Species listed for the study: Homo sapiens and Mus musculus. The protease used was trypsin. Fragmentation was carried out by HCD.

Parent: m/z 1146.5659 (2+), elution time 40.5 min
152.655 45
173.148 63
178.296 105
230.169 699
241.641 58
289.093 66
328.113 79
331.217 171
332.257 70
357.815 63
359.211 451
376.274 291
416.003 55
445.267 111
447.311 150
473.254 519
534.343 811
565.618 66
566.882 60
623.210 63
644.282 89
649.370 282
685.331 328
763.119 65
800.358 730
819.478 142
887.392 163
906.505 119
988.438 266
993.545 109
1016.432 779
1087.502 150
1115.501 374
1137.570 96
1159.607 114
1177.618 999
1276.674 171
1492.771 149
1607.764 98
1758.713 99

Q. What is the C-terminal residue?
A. Residue: lysine (K).

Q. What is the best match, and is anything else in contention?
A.
#1 [TMT6plex]-ENPDDSEVPSSSGIDSAK[TMT6plex] | almost certain

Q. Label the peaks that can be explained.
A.
230.169	cleaved tag
328.113	int(PDD)
331.217	a1
359.211	b1
376.274	y1
447.311	y2
473.254	b2
534.343	y3
649.370	y4
685.331	b4
800.358	b5
819.478	y6
887.392	b6
906.505	y7
988.438	a7
993.545	y8
1016.432	b7
1087.502	a8
1115.501	b8
1159.607	y10-H2O
1177.618	y10
1492.771	y13